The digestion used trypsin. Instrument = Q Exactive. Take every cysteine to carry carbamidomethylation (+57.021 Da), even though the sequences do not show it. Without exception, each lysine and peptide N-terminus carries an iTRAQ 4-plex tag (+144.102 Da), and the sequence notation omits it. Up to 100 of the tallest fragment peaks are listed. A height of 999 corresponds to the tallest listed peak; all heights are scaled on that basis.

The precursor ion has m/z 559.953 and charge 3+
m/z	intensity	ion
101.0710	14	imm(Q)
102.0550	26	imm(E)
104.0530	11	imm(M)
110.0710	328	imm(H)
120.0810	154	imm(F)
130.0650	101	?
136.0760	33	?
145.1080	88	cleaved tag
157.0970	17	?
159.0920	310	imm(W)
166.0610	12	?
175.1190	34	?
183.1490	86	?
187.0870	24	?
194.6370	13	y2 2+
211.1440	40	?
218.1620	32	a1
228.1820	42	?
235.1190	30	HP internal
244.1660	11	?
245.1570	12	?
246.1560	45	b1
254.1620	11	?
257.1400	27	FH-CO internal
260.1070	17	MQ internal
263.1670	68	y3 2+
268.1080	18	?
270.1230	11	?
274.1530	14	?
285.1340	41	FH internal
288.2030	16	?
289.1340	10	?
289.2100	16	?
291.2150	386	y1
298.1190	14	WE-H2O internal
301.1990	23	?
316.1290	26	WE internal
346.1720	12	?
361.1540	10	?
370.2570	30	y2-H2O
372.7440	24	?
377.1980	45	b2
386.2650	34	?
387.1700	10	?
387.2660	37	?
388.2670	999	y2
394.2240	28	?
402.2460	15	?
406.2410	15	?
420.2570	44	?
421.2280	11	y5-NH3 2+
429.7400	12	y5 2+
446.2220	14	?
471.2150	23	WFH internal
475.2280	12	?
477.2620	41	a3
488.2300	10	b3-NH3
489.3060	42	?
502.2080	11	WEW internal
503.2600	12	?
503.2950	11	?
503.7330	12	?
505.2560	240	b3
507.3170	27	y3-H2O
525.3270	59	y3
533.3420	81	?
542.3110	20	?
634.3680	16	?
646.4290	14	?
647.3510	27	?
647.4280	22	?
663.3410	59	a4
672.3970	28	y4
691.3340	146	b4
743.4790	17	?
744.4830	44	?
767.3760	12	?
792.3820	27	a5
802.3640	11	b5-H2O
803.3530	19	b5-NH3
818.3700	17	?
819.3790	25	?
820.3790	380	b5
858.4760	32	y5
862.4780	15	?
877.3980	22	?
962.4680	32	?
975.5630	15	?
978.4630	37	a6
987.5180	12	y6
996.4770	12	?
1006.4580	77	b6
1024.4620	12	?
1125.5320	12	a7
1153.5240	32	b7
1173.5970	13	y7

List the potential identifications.
TMQWEWFHPK
ID confidence: secure, 99%

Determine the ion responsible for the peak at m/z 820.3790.
m/z 820.3790, ion b5, the first 5 residues (TMQWE), charge 1+.